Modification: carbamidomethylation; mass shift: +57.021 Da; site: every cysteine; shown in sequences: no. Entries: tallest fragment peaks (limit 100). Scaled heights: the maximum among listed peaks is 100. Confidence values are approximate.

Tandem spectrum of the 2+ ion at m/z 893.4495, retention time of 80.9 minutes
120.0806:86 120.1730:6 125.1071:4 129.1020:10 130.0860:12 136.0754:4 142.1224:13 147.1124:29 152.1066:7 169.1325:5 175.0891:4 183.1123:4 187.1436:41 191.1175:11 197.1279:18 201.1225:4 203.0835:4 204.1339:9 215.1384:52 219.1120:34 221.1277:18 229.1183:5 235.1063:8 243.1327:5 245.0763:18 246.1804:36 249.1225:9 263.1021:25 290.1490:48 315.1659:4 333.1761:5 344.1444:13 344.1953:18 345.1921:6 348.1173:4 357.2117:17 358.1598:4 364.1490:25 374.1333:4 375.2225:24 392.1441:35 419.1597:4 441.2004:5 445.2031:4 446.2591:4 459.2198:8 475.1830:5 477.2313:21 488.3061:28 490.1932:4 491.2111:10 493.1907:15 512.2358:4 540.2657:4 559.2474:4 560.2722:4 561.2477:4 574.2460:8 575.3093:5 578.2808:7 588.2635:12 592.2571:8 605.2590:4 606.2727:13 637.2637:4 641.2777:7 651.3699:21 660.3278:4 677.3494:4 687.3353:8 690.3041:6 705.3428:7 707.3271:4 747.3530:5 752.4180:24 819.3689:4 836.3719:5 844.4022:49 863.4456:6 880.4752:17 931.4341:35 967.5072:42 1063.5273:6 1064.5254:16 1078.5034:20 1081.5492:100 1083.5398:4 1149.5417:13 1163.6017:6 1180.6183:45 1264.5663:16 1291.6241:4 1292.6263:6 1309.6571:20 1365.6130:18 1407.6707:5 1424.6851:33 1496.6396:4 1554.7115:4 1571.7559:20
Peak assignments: y(1)+ 147.1124 | y(2)+ 246.1804 | y(3)+ 375.2225 | y(4)+ 488.3061 | y(5)+ 651.3699 | y(6)+ 752.4180 | y(7)+ 880.4752 | y(8)+ 967.5072 | y(9)+ 1081.5492 | y(10)+ 1180.6183 | y(11)+ 1309.6571 | y(12)+ 1424.6851 | y(13)+ 1571.7559 | b(2)+ 215.1384 | b(4)+ 477.2313 | b(5)+ 606.2727 | b(6)+ 705.3428 | y(1)-H2O+ 129.1020 | y(1)-NH3+ 130.0860 | y(3)-H2O+ 357.2117 | y(7)-NH3+ 863.4456 | y(9)-NH3+ 1064.5254 | y(11)-NH3+ 1292.6263 | y(12)-NH3+ 1407.6707 | b(2)-H2O+ 197.1279 | b(3)-H2O+ 344.1953 | b(4)-H2O+ 459.2198 | b(5)-H2O+ 588.2635 | b(6)-H2O+ 687.3353 | a(2)+ 187.1436 | a(5)+ 578.2808 | a(6)+ 677.3494 | int. EV-CO 201.1225 | int. TF-CO 221.1277 | int. EV 229.1183 | int. FD-CO 235.1063 | int. LE 243.1327 | int. DE 245.0763 | int. TF 249.1225 | int. FD 263.1021 | int. DEV 344.1444 | int. TFD 364.1490 | int. FDE-H2O 374.1333 | int. FDE 392.1441 | int. FDEV 491.2111 | int. TFDE 493.1907 | imm. F 120.0806 | imm. Y 136.0754
First choice: LTFDEVNSQTYLEVK, probability 99%
Formula: C80H124N18O28 | Cleavages seen: 13 of 14 | Source protein: 33 kDa subunit of oxygen evolving system of photosystem II (AXG93_4295s1910, A0A176WD99) | Location: 89-103 | Organism: Marchantia polymorpha | Precursor neutral mass: 1784.884 Da

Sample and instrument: Organism(s): Marchantia polymorpha. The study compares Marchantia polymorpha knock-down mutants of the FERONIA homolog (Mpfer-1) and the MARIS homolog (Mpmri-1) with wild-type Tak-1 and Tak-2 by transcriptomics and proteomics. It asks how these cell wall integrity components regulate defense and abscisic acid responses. Recorded for this sample: run type: fraction series; material: thallus with rhizoids; pooled conditions: Tak-1, Tak-2, Mpfer-1, Mpmri-1; extract: strong cation exchange fractionation; fraction: SCX fraction 5. Enzymatic digestion was performed using trypsin. Acquisition: HCD on Q Exactive Plus.